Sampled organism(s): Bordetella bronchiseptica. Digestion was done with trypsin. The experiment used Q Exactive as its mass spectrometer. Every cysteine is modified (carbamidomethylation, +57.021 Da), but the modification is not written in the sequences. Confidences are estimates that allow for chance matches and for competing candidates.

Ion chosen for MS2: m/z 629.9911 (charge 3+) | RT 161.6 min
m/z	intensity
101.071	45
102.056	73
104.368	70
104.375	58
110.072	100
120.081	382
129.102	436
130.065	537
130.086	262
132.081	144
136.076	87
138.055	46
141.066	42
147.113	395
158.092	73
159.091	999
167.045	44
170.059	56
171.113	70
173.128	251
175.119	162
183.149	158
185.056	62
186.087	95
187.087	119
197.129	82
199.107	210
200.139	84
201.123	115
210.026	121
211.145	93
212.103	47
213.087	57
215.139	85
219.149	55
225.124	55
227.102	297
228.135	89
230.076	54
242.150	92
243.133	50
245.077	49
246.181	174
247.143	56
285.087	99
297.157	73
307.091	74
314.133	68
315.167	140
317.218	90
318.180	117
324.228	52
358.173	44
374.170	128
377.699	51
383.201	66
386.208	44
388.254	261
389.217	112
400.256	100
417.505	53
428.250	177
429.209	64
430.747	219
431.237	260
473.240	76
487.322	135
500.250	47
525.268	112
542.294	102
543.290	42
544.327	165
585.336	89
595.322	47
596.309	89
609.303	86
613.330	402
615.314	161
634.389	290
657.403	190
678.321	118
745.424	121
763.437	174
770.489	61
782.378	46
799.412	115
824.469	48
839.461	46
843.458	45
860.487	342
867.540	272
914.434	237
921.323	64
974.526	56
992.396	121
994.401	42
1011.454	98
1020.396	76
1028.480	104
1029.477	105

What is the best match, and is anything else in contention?
KGEINAWDNPEFVAAVK [secure, 99%]

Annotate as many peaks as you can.
- 102.06: E immonium
- 120.08: F immonium
- 129.10: y1-H2O
- 130.09: y1-NH3
- 147.11: y1
- 158.09: internal-NA-CO
- 159.09: W immonium
- 171.11: internal-VA
- 186.09: internal-NA
- 199.11: internal-PE-CO
- 200.14: internal-IN-CO
- 212.10: internal-NP
- 215.14: internal-EI-CO
- 219.15: internal-FV-CO
- 225.12: internal-EI-H2O
- 227.10: internal-PE
- 228.14: internal-IN
- 230.08: internal-DN
- 242.15: internal-VAA
- 243.13: internal-EI
- 246.18: y2
- 247.14: internal-FV
- 297.16: b3-H2O
- 315.17: b3
- 317.22: y3
- 318.18: internal-FVA
- 374.17: internal-PEF
- 388.25: y4
- 389.22: internal-FVAA
- 400.26: a4
- 428.25: b4
- 430.75: y8²⁺
- 473.24: internal-PEFV
- 487.32: y5
- 525.27: b5-NH3
- 542.29: b5
- 585.34: a6
- 595.32: b6-H2O
- 596.31: b6-NH3
- 613.33: b6
- 615.31: internal-PEFVAA
- 634.39: y6
- 745.42: y7-H2O
- 763.44: y7
- 782.38: b7-NH3
- 799.41: b7
- 843.46: y8-NH3
- 860.49: y8
- 914.43: b8
- 974.53: y9
- 1011.45: b9-NH3
- 1028.48: b9
- 1029.48: b9 iso1